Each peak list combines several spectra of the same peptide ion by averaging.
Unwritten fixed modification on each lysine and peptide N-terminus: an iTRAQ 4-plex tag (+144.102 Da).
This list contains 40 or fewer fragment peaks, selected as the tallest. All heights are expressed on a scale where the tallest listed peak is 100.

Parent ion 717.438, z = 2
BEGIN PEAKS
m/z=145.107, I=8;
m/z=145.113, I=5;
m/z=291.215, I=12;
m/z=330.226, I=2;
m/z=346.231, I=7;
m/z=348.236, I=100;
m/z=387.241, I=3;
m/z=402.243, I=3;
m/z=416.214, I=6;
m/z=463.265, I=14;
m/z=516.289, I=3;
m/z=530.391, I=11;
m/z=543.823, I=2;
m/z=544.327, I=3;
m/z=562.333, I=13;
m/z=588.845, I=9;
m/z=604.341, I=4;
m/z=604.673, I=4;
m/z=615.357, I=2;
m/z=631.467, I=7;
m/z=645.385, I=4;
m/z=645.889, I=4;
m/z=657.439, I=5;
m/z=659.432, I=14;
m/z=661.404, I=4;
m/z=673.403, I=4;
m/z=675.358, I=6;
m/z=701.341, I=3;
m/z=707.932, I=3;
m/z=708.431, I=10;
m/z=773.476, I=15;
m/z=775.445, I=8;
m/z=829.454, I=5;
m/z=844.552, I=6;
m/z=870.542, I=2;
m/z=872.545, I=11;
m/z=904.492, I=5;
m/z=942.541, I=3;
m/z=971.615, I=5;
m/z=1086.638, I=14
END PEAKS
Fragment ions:
291.22	y(1) +K
348.24	y(2) +G
463.27	y(3) +D
562.33	y(4) +V
661.40	y(5) +V
775.45	y(6) +N
904.49	y(7) +E
588.85	y(8)(2+) +K
530.39	b(2) +LK
659.43	b(3) +E
773.48	b(4) +N
387.24	b(4)(2+)
872.55	b(5) +V
971.62	b(6) +V
1086.64	b(7) +D
543.82	b(7)(2+)
330.23	y(2)-H2O
544.33	y(4)-H2O
844.55	a(5)
708.43	precursor-H2O(2+)
402.24	KE internal
516.29	KEN internal
615.36	KENV internal
145.11	cleaved tag
Possible peptides:
- LKENVVDGK (99%)
Monoisotopic mass: 1432.8615 Da
Bonds covered: 8 of 8
Residues the ladder does not order: none

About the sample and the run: The specimen is from Plasmodium falciparum. The method of fragmentation was HCD.